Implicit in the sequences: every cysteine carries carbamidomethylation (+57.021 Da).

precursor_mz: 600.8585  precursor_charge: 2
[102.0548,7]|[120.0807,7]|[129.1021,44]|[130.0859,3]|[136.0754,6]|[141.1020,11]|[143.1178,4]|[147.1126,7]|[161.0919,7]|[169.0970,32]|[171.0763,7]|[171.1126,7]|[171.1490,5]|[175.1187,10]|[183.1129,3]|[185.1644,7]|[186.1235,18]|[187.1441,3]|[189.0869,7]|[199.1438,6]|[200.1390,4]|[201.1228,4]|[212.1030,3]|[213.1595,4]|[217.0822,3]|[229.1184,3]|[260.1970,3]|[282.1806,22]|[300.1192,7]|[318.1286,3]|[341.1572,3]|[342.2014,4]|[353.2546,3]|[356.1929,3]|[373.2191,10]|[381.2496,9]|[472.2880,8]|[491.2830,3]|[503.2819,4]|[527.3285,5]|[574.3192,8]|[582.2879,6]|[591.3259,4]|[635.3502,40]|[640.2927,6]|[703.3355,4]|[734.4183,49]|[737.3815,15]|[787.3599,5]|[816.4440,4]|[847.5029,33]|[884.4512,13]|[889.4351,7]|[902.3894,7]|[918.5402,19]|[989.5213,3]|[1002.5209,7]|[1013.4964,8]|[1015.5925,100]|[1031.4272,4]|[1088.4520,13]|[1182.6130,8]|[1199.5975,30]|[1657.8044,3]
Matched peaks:
immonium Y 136.0754
b2-NH3 169.0970
y1 175.1187
IV-CO internal 185.1644
b2 186.1235
IV internal 213.1595
PAI internal 282.1806
y3-NH3 356.1929
y3 373.2191
PAIV internal 381.2496
y4 472.2880
y5 635.3502
y6 734.4183
y7 847.5029
y8 918.5402
y9 1015.5925
Ranked matches: {"GKPAIVYVPTR": "99%"}
Formula: C56H93N15O14
Error: -0.2 ppm
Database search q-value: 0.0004

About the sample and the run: Sampled organism(s): Nicotiana benthamiana. Conditions of this sample: material: leaf nuclear fractions and isolated Cajal bodies; extract: fluorescence-activated sorted nuclei and particles, crosslink reversed; method: label-free, Orbitrap Exploris 480, top20 HCD; pooled peak list. The proteins underwent trypsin digestion. Charge deconvolution was applied to those fragments whose charge was readable.